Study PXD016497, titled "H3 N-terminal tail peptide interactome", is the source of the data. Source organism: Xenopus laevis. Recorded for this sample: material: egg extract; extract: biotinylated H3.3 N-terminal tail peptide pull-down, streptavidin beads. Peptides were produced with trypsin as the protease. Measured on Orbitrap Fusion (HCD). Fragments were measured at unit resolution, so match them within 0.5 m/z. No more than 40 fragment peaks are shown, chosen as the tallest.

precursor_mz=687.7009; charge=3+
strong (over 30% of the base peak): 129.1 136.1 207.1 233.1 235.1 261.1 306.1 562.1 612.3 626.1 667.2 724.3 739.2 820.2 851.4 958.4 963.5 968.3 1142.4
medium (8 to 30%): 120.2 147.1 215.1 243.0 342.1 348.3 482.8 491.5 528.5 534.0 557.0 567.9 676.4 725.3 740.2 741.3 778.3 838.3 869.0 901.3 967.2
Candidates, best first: {"FLVHNIKELEVLM[+15.9949]MSNK": "about even", "FLVHNIKELEVLMM[+15.9949]SNK": "about even"}
The peaks do not settle the modification site.
Neutral mass: 2060.081 Da
Fragment ions under the best match: 129.1 = y1-H2O | 233.1 = a2 | 261.1 = y2 or b2 | 724.3 = b6 | 739.2 = y6 | 626.1 = y5 | 306.1 = b5++ | 851.4 = y14++ | 958.4 = b16++ | 612.3 = b10++ | 147.1 = y1 | 901.3 = y15++ or b15++ | 967.2 = y8 | 838.3 = y7 | 348.3 = y3 | 491.5 = b8++ | 567.9 = y14+++ | 342.1 = b3-H2O | 725.3 = b6 13C | 528.5 = b13+++ | 243.0 = b2-H2O or y2-H2O